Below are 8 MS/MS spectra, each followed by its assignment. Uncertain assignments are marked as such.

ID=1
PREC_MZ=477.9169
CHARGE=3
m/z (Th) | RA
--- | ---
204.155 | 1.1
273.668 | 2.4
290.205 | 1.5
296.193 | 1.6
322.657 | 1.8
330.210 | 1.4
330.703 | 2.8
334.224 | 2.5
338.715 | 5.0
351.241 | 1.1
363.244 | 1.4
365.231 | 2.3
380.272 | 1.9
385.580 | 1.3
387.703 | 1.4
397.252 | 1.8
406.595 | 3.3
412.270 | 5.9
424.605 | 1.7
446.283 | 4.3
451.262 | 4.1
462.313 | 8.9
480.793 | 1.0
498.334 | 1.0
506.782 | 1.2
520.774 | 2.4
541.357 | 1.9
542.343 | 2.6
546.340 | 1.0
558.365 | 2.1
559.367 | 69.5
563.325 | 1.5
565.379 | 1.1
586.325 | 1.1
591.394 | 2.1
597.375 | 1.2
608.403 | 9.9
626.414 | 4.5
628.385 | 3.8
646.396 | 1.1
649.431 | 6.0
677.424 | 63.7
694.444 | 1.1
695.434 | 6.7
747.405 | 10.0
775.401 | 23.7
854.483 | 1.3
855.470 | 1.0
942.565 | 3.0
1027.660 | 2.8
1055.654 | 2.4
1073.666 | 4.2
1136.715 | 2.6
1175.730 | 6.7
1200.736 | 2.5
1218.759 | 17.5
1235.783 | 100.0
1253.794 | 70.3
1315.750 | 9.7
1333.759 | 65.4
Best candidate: R[+6.0201]SLT[+79.9663]R[+6.0201]S[+79.9663]PPAIR[+6.0201] [medium]; alternatively R[+6.0201]S[+79.9663]LTR[+6.0201]S[+79.9663]PPAIR[+6.0201] [very low]
The peaks do not settle the modification site.
Fragment matches (first sequence): y4 462.31, y5 559.37, b3 363.24, y5-NH3 542.34, y6-H3PO4 628.39, y10-H3PO4^2 586.33, b4-H3PO4 446.28, b5-H3PO4 608.40, b6-H3PO4 775.40, b9-H3PO4^2 520.77

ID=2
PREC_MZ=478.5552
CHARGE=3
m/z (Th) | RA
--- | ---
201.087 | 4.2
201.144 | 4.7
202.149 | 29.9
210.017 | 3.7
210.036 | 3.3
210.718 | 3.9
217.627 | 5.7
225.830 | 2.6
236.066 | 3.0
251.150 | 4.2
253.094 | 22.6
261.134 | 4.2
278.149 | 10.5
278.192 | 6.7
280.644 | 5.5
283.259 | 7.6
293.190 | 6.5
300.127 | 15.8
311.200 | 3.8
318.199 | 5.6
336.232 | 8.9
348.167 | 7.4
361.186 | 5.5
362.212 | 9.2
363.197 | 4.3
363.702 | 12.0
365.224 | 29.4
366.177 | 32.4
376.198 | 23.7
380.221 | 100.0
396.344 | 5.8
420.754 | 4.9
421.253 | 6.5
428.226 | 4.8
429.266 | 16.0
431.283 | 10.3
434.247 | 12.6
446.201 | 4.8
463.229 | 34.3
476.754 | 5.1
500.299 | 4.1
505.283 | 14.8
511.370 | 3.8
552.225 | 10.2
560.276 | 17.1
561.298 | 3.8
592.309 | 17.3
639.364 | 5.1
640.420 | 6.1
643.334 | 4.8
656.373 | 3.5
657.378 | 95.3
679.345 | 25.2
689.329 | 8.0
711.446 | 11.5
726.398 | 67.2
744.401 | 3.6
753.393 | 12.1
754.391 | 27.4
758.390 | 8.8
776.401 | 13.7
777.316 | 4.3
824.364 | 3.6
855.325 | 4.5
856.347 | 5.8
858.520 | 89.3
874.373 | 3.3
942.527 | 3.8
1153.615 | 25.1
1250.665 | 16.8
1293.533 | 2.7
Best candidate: DHLPPPSSAS[+79.9663]PSR[+6.0201] [high]
Molecular formula: C51[13C]6H91N18O23P | Intensity explained: 24%
Fragment matches: y3 365.22, y7 777.32, y8 874.37, b2 253.09, b3 366.18, b4 463.23, b5 560.28, b5^2 280.64, y4-H3PO4 434.25, y4-H3PO4^2 217.63, y5-H3PO4 505.28, y6-H3PO4 592.31, y7-H3PO4 679.35, y8-H3PO4 776.40, b3-H2O 348.17

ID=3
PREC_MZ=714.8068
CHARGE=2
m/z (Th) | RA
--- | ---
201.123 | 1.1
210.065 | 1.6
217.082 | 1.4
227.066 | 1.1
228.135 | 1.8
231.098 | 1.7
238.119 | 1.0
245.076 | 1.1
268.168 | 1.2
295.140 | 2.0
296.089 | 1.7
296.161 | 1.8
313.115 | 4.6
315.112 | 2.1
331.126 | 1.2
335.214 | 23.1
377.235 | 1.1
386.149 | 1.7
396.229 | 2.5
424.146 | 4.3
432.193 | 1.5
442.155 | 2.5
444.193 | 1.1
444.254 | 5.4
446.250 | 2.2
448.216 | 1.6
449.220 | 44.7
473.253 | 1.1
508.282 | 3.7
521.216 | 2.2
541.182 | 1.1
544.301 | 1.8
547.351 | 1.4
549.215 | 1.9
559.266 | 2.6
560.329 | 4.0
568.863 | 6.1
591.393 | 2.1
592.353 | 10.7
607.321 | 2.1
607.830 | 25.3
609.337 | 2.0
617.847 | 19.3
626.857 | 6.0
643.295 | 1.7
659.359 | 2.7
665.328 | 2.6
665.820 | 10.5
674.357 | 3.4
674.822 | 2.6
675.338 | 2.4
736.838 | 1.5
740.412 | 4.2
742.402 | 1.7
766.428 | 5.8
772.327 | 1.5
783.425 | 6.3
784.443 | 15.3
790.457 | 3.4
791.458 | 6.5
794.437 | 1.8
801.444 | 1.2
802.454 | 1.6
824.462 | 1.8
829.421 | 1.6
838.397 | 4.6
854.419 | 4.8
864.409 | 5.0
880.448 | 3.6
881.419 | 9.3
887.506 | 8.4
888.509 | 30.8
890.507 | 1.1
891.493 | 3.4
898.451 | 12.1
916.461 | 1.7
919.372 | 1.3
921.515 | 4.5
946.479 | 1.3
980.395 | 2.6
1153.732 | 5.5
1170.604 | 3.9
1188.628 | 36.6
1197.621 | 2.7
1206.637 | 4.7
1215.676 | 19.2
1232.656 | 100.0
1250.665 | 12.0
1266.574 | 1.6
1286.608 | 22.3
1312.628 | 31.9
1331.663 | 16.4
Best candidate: R[+6.0201]GNDPLTS[+79.9663]S[+79.9663]PGR[+6.0201] [low]; alternatively R[+6.0201]GNDPLT[+79.9663]SS[+79.9663]PGR[+6.0201] [low]
The peaks do not settle the modification site.
Fragment matches (first sequence): y3 335.21, y8 980.40, b4 449.22, b6 659.36, b4-NH3 432.19, b7-H2O 742.40, b8-H3PO4 829.42, parent-H3PO4^2 665.82

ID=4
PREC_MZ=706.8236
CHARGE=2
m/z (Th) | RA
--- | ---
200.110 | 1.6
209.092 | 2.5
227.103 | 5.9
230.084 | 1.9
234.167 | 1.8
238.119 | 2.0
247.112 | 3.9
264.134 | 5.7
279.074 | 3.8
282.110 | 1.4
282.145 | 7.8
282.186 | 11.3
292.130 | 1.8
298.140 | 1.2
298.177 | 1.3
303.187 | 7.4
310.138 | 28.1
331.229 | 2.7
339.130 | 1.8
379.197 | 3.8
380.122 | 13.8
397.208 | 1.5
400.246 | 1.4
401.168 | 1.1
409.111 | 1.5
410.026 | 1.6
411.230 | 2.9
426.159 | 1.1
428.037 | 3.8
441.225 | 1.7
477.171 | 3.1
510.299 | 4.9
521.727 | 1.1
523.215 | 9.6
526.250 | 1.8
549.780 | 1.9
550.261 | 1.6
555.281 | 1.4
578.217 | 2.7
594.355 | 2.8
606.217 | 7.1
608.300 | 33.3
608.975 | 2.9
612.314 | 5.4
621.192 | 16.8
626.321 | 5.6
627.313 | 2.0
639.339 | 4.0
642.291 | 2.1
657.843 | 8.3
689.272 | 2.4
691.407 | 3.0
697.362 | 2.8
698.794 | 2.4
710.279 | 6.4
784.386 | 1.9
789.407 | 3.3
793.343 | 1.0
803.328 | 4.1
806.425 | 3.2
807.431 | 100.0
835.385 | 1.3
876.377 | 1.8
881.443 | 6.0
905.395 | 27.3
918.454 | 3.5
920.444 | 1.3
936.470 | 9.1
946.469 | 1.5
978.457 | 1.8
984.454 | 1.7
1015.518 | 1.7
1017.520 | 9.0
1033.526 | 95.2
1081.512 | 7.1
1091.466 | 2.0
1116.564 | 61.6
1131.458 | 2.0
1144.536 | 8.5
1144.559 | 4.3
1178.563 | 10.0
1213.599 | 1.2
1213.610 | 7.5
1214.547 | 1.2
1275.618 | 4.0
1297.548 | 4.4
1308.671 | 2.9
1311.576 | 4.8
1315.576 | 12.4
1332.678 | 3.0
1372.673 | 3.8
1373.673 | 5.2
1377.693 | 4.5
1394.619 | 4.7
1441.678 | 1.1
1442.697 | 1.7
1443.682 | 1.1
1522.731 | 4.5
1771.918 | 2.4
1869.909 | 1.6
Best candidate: TPT[+79.9663]PEPAEVETR[+6.0201] [fairly high]; alternatively T[+79.9663]PTPEPAEVETR[+6.0201] [very low]
The peaks do not settle the modification site.
Molecular formula: C50[13C]6H92N15O25P | Intensity explained: 51%
Fragment matches (first sequence): y2 282.19, y3 411.23, y4 510.30, y5 639.34, y7 807.43, y8 936.47, y9 1033.53, y10 1214.55, b3 380.12, b4 477.17, b5 606.22, b10 1131.46, y8-H2O 918.45, y9-H2O 1015.52, y10-H3PO4 1116.56, y11-H3PO4 1213.61, b3-H3PO4 282.15, b4-H3PO4 379.20, a5 578.22, int(PE-H2O) 209.09, int(PE) 227.10, int(PT[+79.9663]) 279.07, int(EPA) 298.14, int(PAEV) 397.21, int(PAEVE) 526.25

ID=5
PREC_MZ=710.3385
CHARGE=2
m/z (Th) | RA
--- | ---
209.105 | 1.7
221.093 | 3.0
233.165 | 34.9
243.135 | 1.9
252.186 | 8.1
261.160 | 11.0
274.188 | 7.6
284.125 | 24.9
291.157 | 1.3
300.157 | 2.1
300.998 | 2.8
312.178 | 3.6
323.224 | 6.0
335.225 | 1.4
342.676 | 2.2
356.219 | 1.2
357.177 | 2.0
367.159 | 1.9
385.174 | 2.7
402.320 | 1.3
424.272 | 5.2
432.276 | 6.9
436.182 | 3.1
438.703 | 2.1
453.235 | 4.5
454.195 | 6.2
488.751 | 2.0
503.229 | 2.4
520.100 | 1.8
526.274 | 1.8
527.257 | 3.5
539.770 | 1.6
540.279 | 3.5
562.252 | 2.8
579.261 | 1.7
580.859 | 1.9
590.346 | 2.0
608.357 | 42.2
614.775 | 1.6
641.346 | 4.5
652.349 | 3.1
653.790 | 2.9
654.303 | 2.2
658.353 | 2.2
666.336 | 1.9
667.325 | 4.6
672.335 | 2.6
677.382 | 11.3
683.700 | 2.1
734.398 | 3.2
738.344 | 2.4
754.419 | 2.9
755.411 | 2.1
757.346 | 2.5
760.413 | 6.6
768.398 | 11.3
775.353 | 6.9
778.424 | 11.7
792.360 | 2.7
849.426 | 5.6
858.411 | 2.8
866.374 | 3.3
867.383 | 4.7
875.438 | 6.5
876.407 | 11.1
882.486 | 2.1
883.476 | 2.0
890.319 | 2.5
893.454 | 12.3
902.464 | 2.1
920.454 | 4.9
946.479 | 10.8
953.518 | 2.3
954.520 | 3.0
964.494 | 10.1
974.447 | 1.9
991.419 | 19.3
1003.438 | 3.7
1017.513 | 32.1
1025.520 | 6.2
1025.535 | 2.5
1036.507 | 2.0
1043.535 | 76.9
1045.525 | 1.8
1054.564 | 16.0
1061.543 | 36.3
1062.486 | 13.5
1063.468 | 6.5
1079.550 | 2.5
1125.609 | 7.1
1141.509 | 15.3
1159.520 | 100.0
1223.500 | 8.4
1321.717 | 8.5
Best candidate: LFPADTS[+79.9663]PSTATK[+4.0251] [high]
Molecular formula: C59H91[2H]4N14O24P | Intensity explained: 51%
Fragment matches: y2 252.19, y3 323.22, y4 424.27, y6 608.36, y7 775.35, y8 876.41, y8^2 438.70, y9 991.42, y11 1159.52, y12^2 653.79, b2 261.16, y6-H2O 590.35, y7-H3PO4 677.38, y7-H2O 757.35, y8-H3PO4 778.42, y9-H3PO4 893.45, y10-H3PO4 964.49, y11-H3PO4 1061.54, y11-H2O 1141.51, b5-H2O 526.27, a2 233.17, int(PAD) 284.13, int(PSTA) 357.18, int(PADT) 385.17

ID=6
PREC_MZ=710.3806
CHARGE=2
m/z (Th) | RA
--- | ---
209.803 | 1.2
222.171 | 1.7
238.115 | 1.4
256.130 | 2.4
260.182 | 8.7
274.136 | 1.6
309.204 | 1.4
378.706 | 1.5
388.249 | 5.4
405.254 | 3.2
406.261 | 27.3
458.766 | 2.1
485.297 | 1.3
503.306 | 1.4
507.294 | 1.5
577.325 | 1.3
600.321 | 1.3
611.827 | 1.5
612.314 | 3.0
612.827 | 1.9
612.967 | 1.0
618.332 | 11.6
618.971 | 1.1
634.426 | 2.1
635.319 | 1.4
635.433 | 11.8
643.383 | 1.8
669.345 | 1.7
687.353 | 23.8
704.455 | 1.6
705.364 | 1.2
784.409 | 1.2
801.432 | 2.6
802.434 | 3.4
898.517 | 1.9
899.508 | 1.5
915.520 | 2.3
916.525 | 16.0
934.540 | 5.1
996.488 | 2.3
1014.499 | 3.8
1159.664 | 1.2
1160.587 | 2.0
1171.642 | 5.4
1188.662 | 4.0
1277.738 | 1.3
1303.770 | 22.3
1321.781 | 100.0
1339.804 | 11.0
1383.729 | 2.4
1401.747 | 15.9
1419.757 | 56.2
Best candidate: R[+6.0201]PATADS[+79.9663]PK[+4.0251]PSAK[+4.0251] [high]
Molecular formula: C50[13C]6H89[2H]8N18O22P | Intensity explained: 50%
Fragment matches: y2 222.17, y3 309.20, y4 406.26, y6 635.43, y7 802.43, y11 1160.59, b2 260.18, b5 503.31, b6 618.33, b9 1014.50, b12^2 635.32, y4-H2O 388.25, y7-H3PO4 704.46, y12-H3PO4 1159.66, b5-H2O 485.30, b6-H2O 600.32, b7-H3PO4 687.35, b8-H3PO4 784.41, b9-H3PO4 916.53, b9-H2O 996.49, b9-H3PO4^2 458.77, b10-H3PO4^2 507.29, b12-H3PO4 1171.64, parent 1419.76, int(PSA-H2O) 238.12, int(PSA) 256.13

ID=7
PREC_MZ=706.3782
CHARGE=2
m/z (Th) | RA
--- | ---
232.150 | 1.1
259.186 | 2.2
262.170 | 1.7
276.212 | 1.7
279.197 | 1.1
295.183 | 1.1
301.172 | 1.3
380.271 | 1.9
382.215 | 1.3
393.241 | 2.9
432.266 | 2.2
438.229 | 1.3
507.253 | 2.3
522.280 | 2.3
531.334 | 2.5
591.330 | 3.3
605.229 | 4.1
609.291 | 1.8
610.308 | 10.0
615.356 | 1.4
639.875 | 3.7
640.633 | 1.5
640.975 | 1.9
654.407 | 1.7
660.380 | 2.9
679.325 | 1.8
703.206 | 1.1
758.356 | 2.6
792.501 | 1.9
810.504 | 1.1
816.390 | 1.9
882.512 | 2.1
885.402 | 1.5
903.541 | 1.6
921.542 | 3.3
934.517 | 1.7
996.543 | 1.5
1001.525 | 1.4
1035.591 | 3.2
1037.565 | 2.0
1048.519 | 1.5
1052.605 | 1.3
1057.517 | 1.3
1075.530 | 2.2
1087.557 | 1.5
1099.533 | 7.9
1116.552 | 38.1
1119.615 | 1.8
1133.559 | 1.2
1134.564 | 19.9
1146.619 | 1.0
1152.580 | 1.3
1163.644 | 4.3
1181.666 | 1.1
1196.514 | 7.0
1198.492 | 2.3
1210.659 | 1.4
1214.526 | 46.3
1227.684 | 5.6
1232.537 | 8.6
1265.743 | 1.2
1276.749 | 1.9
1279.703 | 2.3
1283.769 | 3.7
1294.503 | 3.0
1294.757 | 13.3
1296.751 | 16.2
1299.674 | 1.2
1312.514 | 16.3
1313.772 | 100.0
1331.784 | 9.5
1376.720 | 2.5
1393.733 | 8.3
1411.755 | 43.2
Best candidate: IR[+6.0201]SS[+79.9663]VEK[+4.0251]ENQK[+4.0251] [low]; alternatively IR[+6.0201]S[+79.9663]SVEK[+4.0251]ENQK[+4.0251] [low]
The peaks do not settle the modification site.
Fragment matches (first sequence): y2 279.20, y3 393.24, y4 522.28, y5 654.41, y7 882.51, b2 276.21, b6 758.36, b9 1133.56, y2-NH3 262.17, b2-NH3 259.19, b4-H3PO4 432.27, b5-H3PO4 531.33, b6-H3PO4 660.38, b7-H3PO4 792.50, b8-H3PO4 921.54, b9-H3PO4 1035.59, b10-H3PO4 1163.64, parent 1411.76

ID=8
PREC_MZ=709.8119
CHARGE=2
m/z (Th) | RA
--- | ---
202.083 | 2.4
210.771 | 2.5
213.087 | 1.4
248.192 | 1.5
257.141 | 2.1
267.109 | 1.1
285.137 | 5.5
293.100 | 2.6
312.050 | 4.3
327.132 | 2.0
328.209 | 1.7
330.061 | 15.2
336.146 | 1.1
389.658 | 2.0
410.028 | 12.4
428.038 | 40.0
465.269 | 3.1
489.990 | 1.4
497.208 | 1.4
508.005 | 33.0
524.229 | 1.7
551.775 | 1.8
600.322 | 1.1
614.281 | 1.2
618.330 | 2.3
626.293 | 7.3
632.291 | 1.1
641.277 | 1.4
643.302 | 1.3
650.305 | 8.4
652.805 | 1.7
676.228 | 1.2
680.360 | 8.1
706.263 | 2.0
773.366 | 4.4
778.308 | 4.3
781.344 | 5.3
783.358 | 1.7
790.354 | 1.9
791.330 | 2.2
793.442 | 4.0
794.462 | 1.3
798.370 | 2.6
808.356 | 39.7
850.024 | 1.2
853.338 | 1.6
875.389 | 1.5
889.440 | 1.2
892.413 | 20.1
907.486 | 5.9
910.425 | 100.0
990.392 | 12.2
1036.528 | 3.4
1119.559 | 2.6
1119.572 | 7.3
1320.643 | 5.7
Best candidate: S[+79.9663]NTENLSQHFR[+6.0201] [medium]; alternatively SNT[+79.9663]ENLSQHFR[+6.0201] [very low]
The peaks do not settle the modification site.
Fragment matches (first sequence): y2 328.21, y3 465.27, y5 680.36, y6 793.44, y7 907.49, y8 1036.53, y9-H2O 1119.56

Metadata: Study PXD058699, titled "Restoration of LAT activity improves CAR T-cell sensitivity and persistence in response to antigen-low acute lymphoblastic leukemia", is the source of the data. The sample comes from Homo sapiens. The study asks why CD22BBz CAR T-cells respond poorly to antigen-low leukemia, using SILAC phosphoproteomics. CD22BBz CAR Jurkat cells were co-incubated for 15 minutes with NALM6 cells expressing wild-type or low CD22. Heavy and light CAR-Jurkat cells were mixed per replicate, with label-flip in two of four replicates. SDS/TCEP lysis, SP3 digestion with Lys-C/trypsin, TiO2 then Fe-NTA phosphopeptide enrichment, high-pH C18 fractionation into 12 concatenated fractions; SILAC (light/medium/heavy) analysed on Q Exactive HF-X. Proteolysis: trypsin. What were the spectra measured on? Q Exactive HF-X. Peaks come from MaxQuant's processed lists, in which most multiply charged fragments are given as 1+.